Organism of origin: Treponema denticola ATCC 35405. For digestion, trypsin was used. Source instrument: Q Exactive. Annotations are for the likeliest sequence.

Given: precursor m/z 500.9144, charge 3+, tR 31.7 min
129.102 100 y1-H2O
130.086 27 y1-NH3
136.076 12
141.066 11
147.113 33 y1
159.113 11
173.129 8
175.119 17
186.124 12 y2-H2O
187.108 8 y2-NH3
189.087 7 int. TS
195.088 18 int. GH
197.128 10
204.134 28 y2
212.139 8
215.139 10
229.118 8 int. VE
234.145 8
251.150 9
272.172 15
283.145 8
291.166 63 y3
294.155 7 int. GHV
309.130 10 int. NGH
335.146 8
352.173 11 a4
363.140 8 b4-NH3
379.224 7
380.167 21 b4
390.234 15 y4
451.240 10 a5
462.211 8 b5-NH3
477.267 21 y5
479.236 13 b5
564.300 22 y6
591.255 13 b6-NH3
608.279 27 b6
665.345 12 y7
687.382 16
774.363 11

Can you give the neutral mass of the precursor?
1499.721 Da [(m/z − 1.00728) × 3].

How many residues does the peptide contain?
15 residues in total.

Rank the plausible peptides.
#1 ANGHVEIDTSSVSGK [99%]

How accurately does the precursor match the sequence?
The expected m/z is 500.9145, making the error -0.2 ppm.

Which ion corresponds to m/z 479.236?
Assignment for m/z 479.236: b5, i.e. the first 5 residues (ANGHV), charge 1+.

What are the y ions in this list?
y1, y2, y3, y4, y5, y6 and y7.